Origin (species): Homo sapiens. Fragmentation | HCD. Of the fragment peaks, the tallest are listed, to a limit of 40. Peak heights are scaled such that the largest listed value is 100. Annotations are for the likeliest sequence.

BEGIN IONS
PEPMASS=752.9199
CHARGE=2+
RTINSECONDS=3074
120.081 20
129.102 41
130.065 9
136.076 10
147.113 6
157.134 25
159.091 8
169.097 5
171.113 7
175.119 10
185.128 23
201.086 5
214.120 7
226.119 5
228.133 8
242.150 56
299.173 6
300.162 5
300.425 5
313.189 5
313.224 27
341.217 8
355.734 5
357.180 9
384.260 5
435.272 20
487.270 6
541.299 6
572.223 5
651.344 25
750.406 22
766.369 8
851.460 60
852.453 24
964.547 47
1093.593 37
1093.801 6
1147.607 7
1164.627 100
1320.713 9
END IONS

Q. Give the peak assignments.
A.
Imm-F: 120.081
a2: 157.134
int. LG: 171.113
y1: 175.119
b2: 185.128
int. AE: 201.086
int. GVA: 228.133
b3: 242.150
a4: 313.224
b4: 341.217
int. GVAE: 357.180
y3: 435.272
b6: 541.299
y5: 651.344
y6: 750.406
y7: 851.460
y8: 964.547
y9: 1093.593
y10-17: 1147.607
y10: 1164.627
y12: 1320.713

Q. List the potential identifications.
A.
- ALGVAELTVTDLFR 99%